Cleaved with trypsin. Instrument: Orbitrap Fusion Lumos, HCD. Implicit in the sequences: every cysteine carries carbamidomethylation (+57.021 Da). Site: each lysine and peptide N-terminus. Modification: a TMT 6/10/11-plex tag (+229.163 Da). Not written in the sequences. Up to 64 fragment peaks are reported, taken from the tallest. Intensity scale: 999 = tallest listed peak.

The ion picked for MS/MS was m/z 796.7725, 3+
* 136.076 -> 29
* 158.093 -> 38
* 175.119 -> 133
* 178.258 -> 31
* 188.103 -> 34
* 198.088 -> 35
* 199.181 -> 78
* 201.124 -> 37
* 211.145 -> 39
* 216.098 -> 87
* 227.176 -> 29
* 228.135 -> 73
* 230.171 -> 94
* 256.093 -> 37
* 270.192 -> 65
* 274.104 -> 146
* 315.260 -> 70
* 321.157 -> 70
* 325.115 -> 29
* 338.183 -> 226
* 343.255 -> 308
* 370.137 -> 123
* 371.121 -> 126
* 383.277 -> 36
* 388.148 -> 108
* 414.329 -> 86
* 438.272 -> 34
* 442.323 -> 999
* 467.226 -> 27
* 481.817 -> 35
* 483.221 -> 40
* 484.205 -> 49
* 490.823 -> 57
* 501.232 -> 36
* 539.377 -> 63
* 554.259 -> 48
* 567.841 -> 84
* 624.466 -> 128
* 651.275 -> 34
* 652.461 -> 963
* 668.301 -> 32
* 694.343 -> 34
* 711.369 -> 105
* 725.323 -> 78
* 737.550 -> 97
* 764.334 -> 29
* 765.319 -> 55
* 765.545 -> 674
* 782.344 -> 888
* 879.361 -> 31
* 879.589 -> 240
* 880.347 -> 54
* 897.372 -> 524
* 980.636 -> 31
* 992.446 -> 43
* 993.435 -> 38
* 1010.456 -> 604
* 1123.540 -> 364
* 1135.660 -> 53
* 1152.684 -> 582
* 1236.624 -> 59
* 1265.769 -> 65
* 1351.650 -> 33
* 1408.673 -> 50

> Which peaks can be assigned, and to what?
y(1) +R (175.119), y(2) +Y (338.183), y(3) +E (467.226), y(4) +S (554.259), y(5) +N (668.301), y(6) +G (725.323), y(7) +G (782.344), y(8) +D (897.372), y(9) +I (1010.456), y(10) +I (1123.540), y(11) +I (1236.624), y(12) +D (1351.650), y(13) +G (1408.673), b(1) +L (343.255), b(2) +V (442.323), b(3) +P (539.377), b(4) +L (652.461), b(5) +L (765.545), b(6) +N (879.589), b(7) +T (980.636), b(9) +GD (1152.684), b(10) +I (1265.769), y(1)-NH3 (158.093), y(2)-NH3 (321.157), y(5)-NH3 (651.275), y(7)-H2O (764.334), y(7)-NH3 (765.319), y(8)-H2O (879.361), y(8)-NH3 (880.347), y(9)-H2O (992.446), y(9)-NH3 (993.435), b(9)-NH3 (1135.660), a(1) (315.260), a(2) (414.329), a(4) (624.466), a(5) (737.550), internal-NT-CO (188.103), internal-NT-H2O (198.088), internal-LL-CO (199.181), internal-PL (211.145), internal-NT (216.098), internal-LL (227.176), internal-LN (228.135), internal-TGD-H2O (256.093), internal-TGD (274.104), internal-NTGD (388.148), internal-PLLN (438.272), immonium Y (136.076), intact tag (230.171)

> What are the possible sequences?
LVPLLNTGDIIIDGGNSEYR (99%)